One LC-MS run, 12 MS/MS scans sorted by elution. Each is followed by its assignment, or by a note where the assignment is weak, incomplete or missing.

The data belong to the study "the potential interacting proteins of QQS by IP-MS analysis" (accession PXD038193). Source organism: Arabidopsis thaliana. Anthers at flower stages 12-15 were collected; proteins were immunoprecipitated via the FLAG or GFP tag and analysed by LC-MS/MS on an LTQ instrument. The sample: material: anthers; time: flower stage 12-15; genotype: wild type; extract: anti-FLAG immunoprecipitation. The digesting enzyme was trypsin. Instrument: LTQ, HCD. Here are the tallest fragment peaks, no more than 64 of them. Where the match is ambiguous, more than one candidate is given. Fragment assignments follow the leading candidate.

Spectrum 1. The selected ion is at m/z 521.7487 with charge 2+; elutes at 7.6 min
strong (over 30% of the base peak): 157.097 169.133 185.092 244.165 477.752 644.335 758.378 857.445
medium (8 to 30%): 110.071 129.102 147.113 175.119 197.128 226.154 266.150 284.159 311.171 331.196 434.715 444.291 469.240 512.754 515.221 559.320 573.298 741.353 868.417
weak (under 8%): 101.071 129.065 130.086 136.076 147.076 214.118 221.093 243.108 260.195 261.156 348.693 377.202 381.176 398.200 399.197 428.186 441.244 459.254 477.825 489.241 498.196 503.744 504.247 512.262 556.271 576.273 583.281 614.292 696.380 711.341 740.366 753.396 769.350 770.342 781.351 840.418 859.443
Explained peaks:
imm(H)	110.071
a_2	147.076
y_1	175.119
y_6 2+	348.693
y_7 2+	377.202
y_8 2+	434.715
y_4	444.291
y_5	559.320
y_6	696.380
y_7	753.396
y_8	868.417
Plausible peptides:
1) SSDGHDGIVR (confidence 90%)
Chemical formula: C41H67N15O17
Monoisotopic mass: 1041.4839 Da
Bonds covered: 6 of 9
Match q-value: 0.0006

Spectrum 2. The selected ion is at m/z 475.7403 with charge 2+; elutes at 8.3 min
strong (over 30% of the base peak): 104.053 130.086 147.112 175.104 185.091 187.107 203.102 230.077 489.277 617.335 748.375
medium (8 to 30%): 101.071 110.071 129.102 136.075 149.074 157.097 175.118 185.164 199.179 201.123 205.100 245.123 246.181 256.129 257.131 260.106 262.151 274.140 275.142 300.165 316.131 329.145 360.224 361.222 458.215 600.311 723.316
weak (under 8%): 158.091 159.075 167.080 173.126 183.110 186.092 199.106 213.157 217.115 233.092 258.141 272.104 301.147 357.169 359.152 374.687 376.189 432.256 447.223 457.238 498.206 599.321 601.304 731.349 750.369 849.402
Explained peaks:
imm(Q)	101.071
imm(M)	104.053
y_1-NH3	158.091
a_2	175.104
y_1	175.118
b_2-H2O	185.091
int VS	187.107
b_2	203.102
y_2-NH3	245.123
int MQ	260.106
y_2	262.151
y_6-H2O 2+	300.165
b_3-H2O	316.131
y_3	361.222
y_4	432.256
y_5	489.277
y_6-H2O	599.321
y_6-NH3	600.311
y_6	617.335
y_7-NH3	731.349
y_7	748.375
Plausible peptides:
1) TTMQGAVSR (confidence 99%)
Chemical formula: C37H67N13O14S
Monoisotopic mass: 949.4651 Da
Bonds covered: 7 of 8
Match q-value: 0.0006

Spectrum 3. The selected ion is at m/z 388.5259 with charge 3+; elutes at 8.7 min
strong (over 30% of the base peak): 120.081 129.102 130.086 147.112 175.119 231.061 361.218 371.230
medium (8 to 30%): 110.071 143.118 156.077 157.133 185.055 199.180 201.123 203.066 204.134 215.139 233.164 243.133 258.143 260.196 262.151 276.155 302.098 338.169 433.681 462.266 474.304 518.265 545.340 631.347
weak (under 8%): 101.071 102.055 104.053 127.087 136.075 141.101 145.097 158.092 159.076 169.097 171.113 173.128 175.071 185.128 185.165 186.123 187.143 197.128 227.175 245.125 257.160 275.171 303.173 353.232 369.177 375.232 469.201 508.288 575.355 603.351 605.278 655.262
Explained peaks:
imm(H)	110.071
y_1	156.077
a_2	199.180
b_2	227.175
y_7 2+	433.681
y_8 2+	469.201
y_5	655.262
Plausible peptides:
1) LIAPNHTC(cam)TH (confidence 55%)

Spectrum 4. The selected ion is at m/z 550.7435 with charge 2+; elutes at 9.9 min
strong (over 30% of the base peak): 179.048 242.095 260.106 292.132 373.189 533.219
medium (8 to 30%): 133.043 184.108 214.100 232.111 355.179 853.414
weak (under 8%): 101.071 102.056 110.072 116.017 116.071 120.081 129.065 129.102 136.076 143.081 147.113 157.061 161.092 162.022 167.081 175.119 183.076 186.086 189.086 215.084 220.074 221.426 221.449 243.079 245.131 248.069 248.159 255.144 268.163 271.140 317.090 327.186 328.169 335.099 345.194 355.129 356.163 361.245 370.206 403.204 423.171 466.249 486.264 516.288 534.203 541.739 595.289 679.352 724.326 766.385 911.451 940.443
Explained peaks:
a_1	133.043
imm(Y)	136.076
y_1	175.119
a_2	220.074
b_2	248.069
b_3-H2O	317.090
b_3	335.099
y_3	403.204
y_4	516.288
precursor-H2O 2+	541.739
y_5	679.352
y_6	766.385
y_7	853.414
y_8	940.443
Plausible peptides:
1) C(cam)SSSYLNNR (confidence 90%)
Chemical formula: C43H69N15O17S
Monoisotopic mass: 1099.4717 Da
Bonds covered: 7 of 8
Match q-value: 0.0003
Species: Arabidopsis thaliana

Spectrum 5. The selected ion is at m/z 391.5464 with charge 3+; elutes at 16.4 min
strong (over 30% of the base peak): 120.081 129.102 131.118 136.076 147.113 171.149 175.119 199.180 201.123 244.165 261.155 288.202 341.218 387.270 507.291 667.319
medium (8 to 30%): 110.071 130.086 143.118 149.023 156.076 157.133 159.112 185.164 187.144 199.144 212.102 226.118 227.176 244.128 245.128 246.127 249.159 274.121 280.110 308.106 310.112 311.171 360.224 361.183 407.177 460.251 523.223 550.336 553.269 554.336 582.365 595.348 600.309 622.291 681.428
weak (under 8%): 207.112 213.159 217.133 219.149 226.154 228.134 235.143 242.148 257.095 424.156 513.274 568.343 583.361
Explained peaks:
imm(H)	110.071
imm(Y)	136.076
y_1	175.119
y_2	288.202
int HGD	310.112
y_3	387.270
int NHGD	424.156
b_5	523.223
y_4	550.336
b_6	622.291
Plausible peptides:
1) VNHGDVYVIR with an M+1 precursor (confidence 80%)

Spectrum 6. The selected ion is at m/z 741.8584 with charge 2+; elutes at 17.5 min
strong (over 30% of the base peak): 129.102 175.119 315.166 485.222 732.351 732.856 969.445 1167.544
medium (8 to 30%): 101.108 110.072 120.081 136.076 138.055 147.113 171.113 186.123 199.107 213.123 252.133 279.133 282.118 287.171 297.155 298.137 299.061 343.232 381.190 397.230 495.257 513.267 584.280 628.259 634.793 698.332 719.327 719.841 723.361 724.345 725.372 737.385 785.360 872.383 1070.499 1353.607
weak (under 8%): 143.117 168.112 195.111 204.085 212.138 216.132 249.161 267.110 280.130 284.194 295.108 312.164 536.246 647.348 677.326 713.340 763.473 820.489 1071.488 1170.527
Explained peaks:
a_1	101.108
imm(F)	120.081
b_2-H2O	168.112
int PT-CO	171.113
y_1	175.119
b_2	186.123
int PT	199.107
a_3	287.171
b_3-H2O	297.155
b_3-NH3	298.137
b_3	315.166
y_9 2+	485.222
b_5-H2O	495.257
b_5	513.267
y_11 2+	584.280
y_6	698.332
precursor-H2O 2+	732.351
precursor-H2O 2+ isotope	732.856
y_7	785.360
y_8	872.383
y_9	969.445
y_10	1070.499
y_11	1167.544
y_13	1353.607
Plausible peptides:
1) KGEPTPSSSASMFR with an M+1 precursor (confidence 99%)
Chemical formula: C62H100N18O22S
Monoisotopic mass: 1480.6980 Da
Bonds covered: 9 of 13
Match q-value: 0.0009

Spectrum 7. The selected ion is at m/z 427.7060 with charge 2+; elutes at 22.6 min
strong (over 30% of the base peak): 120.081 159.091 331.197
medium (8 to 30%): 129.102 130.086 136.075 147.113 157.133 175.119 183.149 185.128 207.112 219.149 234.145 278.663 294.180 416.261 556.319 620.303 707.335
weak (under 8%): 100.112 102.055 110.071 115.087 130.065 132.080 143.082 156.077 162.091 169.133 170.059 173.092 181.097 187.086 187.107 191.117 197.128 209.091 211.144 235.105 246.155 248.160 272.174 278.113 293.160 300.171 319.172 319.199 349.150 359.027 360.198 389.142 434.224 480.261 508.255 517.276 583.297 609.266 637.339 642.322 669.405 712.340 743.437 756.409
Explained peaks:
imm(F)	120.081
y_1-H2O	129.102
y_1-NH3	130.086
y_1	147.113
imm(W)	159.091
a_2	207.112
b_2	235.105
y_2	248.160
y_3	319.199
int SWD	389.142
y_4	434.224
y_5	620.303
y_6	707.335
Plausible peptides:
1) FSWDATK (confidence 99%)
Chemical formula: C40H55N9O12
Monoisotopic mass: 853.3970 Da
Bonds covered: 6 of 6
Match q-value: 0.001

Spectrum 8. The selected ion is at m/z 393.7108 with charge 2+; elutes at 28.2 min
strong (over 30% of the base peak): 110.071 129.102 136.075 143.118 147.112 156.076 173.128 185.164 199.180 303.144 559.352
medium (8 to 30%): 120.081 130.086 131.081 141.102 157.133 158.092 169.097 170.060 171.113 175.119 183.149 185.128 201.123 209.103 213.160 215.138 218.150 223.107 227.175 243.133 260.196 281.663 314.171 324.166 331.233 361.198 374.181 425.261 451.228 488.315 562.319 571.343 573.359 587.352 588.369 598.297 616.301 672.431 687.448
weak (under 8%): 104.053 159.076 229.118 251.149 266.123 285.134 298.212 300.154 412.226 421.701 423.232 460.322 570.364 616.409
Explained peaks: -
Plausible peptides: unidentified

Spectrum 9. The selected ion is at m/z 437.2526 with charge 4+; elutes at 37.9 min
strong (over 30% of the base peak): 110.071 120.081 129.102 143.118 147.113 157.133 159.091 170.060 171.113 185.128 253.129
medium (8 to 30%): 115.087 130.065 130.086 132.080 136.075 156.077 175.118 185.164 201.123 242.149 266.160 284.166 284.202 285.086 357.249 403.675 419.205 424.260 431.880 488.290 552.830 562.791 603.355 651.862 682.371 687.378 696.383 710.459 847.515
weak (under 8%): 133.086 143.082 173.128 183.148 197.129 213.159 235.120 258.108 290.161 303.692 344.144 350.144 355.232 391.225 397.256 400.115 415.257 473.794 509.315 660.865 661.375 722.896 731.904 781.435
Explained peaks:
imm(H)	110.071
int AA-CO	115.087
y_1-H2O	129.102
y_1-NH3	130.086
int AA	143.082
int VA-CO	143.118
y_1	147.113
a_2	157.133
int VA	171.113
int SI-CO	173.128
b_2	185.128
int IV-CO	185.164
int SI	201.123
int IV	213.159
int VAA	242.149
int AAD	258.108
y_2-H2O	266.160
y_2	284.166
b_4	355.232
y_15 4+	391.225
y_3	397.256
y_7-H2O 2+	415.257
y_7 2+	424.260
y_8 2+	473.794
y_9 2+	509.315
y_10 2+	552.830
y_11 2+	603.355
y_12-H2O 2+	651.862
y_12 2+	660.865
y_13-H2O 2+	687.378
y_13 2+	696.383
y_6	710.459
y_14-H2O 2+	722.896
b_15 2+	731.904
y_15 2+	781.435
y_7	847.515
Plausible peptides:
1) AIVAADTSAVHSILLHK (confidence 99%)
Chemical formula: C78H132N22O23
Monoisotopic mass: 1744.9836 Da
Bonds covered: 12 of 16
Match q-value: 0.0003

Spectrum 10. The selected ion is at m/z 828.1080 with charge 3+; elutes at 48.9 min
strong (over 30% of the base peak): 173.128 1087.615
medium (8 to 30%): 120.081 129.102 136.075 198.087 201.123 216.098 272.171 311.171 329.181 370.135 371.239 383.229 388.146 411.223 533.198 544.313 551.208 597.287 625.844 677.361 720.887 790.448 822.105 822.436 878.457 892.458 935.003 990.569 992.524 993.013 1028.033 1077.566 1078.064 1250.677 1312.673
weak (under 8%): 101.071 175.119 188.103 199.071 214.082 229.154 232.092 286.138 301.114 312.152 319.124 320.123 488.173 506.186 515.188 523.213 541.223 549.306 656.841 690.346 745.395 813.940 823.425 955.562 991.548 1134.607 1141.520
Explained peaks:
a_1	101.071
imm(F)	120.081
int SI-CO	173.128
y_1	175.119
a_2	188.103
b_2-H2O	198.087
b_2-NH3	199.071
int SI	201.123
b_2	216.098
int VAD	286.138
b_3-H2O	311.171
b_3-NH3	312.152
b_3	329.181
b_4-NH3	411.223
b_6-NH3	597.287
y_13 2+	656.841
y_14 2+	720.887
y_8	745.395
y_16 2+	813.940
precursor-H2O 3+	822.105
precursor-NH3 3+	822.436
y_17 2+	878.457
y_9	892.458
y_18 2+	935.003
y_20 2+	1028.033
y_21 2+	1077.566
y_21 2+ isotope	1078.064
y_13	1312.673
Plausible peptides:
1) QSIVADIESVKPSHVFNAAGVTGR (confidence 99%)
Chemical formula: C108H176N32O35
Monoisotopic mass: 2481.2976 Da
Bonds covered: 11 of 23
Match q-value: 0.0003

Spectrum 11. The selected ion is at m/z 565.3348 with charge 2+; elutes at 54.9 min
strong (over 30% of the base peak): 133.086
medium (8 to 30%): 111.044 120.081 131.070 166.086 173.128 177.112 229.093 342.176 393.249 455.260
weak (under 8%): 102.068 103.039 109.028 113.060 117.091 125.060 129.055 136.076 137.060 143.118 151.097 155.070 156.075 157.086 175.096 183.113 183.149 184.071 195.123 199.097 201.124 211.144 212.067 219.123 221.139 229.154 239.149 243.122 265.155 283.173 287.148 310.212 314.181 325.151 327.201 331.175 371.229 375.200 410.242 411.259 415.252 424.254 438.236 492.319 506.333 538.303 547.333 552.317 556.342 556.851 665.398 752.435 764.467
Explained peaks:
imm(F)	120.081
y_1	166.086
b_2-NH3	212.067
b_2	229.093
y_2	265.155
int PLV	310.212
a_3	314.181
b_3-NH3	325.151
b_3	342.176
int PLVT	411.259
b_4-NH3	438.236
b_4	455.260
b_5	552.317
b_6	665.398
b_7	764.467
Plausible peptides:
1) NNIIPLVTVF (confidence 99%)
Chemical formula: C54H88N12O14
Monoisotopic mass: 1128.6543 Da
Bonds covered: 8 of 9
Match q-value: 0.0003

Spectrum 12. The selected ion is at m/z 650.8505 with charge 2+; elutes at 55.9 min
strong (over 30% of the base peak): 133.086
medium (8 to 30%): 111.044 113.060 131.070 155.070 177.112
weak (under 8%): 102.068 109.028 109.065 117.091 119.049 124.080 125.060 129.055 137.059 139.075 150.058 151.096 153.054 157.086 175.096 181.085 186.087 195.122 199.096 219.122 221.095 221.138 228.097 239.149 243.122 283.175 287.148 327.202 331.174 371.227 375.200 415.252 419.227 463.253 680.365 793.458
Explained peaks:
y_1	150.058
b_2	186.087
y_2	221.095
b_7	680.365
b_8	793.458
Plausible peptides:
1) NANPVALLLSSAM (confidence 75%)